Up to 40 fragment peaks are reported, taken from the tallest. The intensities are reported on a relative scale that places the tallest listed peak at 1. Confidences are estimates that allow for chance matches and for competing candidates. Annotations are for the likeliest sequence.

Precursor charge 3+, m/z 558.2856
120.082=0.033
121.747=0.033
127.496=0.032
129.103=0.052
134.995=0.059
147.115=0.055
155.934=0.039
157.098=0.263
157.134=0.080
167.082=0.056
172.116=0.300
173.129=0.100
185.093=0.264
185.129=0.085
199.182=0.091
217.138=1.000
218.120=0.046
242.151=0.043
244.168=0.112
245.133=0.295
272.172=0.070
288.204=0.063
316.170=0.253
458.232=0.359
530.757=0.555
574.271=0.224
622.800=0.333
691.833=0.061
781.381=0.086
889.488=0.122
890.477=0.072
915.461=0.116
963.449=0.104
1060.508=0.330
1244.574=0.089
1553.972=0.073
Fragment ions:
217.138 a2
530.757 y9²⁺
622.800 y11²⁺
1060.508 y9
245.133 b2
185.093 int. PS
157.098 int. PS-CO
316.170 b3
574.271 y10²⁺
244.168 y2
963.449 y8
1244.574 y11
185.129 int. IA
157.134 int. IA-CO
167.082 int. PS-H2O
147.115 y1
129.103 y1-H2O
242.151 y4-H2O²⁺
Interpretation: MIALPSPSMEDEKPK
Match confidence: 99%
Taxon: Homo sapiens
Stretches of unproven order: M1-I2, S8-K13

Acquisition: Sample from Homo sapiens. Fragmentation | HCD.